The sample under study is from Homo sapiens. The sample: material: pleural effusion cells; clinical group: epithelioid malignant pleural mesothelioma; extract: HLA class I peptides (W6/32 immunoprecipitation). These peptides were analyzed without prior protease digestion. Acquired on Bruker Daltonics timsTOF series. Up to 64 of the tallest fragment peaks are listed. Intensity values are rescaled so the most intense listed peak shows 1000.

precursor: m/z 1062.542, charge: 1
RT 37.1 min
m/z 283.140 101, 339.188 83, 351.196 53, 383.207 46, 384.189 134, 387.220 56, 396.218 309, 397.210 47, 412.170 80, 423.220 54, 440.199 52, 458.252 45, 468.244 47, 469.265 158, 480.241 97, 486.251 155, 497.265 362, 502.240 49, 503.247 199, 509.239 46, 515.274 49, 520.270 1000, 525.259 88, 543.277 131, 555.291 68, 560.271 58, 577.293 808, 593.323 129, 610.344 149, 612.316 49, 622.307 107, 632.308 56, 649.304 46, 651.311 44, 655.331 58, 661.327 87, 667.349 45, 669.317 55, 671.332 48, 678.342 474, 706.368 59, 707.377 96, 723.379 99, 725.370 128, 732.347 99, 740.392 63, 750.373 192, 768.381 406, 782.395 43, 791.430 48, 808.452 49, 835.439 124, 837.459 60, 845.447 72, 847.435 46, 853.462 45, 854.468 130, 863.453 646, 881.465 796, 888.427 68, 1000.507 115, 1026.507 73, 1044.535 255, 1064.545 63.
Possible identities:
1. GVDLTGPQLY | very high, 99%
Modified residues: none
Elemental formula: C48H75N11O16
Bond coverage: 7 of 9
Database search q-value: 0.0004
Protein: Proteasome subunit beta type-10 (PSMB10, P40306)
Neutral mass: 1061.535 Da
Stretches of unproven order: G1-D3
Ions assigned:
m/z 283.140 101 internal-GPQ, 339.188 83 n/a, 351.196 53 n/a, 383.207 46 n/a, 384.189 134 internal-TGPQ, 387.220 56 n/a, 396.218 309 internal-GPQL, 397.210 47 n/a, 412.170 80 n/a, 423.220 54 y(3), 440.199 52 n/a, 458.252 45 a(5), 468.244 47 b(5)-H2O, 469.265 158 n/a, 480.241 97 n/a, 486.251 155 b(5), 497.265 362 n/a, 502.240 49 n/a, 503.247 199 n/a, 509.239 46 n/a, 515.274 49 a(6), 520.270 1000 y(4), 525.259 88 b(6)-H2O, 543.277 131 b(6), 555.291 68 n/a, 560.271 58 y(5)-NH3, 577.293 808 y(5), 593.323 129 n/a, 610.344 149 n/a, 612.316 49 n/a, 622.307 107 n/a, 632.308 56 n/a, 649.304 46 n/a, 651.311 44 n/a, 655.331 58 n/a, 661.327 87 n/a, 667.349 45 n/a, 669.317 55 n/a, 671.332 48 n/a, 678.342 474 y(6), 706.368 59 n/a, 707.377 96 n/a, 723.379 99 n/a, 725.370 128 n/a, 732.347 99 n/a, 740.392 63 a(8), 750.373 192 b(8)-H2O, 768.381 406 b(8), 782.395 43 n/a, 791.430 48 y(7), 808.452 49 n/a, 835.439 124 n/a, 837.459 60 n/a, 845.447 72 n/a, 847.435 46 n/a, 853.462 45 a(9), 854.468 130 n/a, 863.453 646 b(9)-H2O, 881.465 796 b(9), 888.427 68 n/a, 1000.507 115 n/a, 1026.507 73 n/a, 1044.535 255 precursor-H2O, 1064.545 63 n/a.